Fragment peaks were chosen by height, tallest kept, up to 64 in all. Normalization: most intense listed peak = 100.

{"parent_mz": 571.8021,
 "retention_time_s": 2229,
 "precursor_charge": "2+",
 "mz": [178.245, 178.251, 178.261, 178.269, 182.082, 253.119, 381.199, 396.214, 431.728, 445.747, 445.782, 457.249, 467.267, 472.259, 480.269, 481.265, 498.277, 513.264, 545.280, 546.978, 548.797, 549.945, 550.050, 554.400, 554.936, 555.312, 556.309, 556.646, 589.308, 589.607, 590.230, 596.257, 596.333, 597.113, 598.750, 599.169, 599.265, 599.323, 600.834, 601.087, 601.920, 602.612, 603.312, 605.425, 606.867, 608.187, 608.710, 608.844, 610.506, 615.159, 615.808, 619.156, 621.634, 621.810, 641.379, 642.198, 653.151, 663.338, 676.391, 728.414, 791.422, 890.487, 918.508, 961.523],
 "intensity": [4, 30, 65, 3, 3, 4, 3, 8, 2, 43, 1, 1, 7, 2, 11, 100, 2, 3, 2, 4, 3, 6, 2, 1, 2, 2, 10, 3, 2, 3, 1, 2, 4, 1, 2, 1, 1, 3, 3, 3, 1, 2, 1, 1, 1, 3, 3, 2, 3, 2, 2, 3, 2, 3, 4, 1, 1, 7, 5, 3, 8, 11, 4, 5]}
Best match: SHRVPVDVAY, probability 0.99
Mods: none; Formula: C51H79N15O15; Monoisotopic mass: 1141.5880 Da; Explained intensity: 49%; Backbone bonds with an ion: 7 of 9; Residues the ladder does not order: S1-H2, P5-V6
Marked peaks: y1+ at 182.082; y2+ at 253.119; y6+ at 663.338; y8+ at 918.508; b3+ at 381.199; b4+ at 480.269; b6+ at 676.391; b7+ at 791.422; b7++ at 396.214; b8+ at 890.487; b8++ at 445.747; b9+ at 961.523; b9++ at 481.265; b9-H2O++ at 472.259

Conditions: The sample was sourced from Homo sapiens. Sample conditions: material: brain tumor tissue; clinical group: medulloblastoma; extract: HLA class I immunoprecipitation (W6/32). Digestion protocol: none (no protease). Instrument = Orbitrap Fusion Lumos; fragmentation = CID.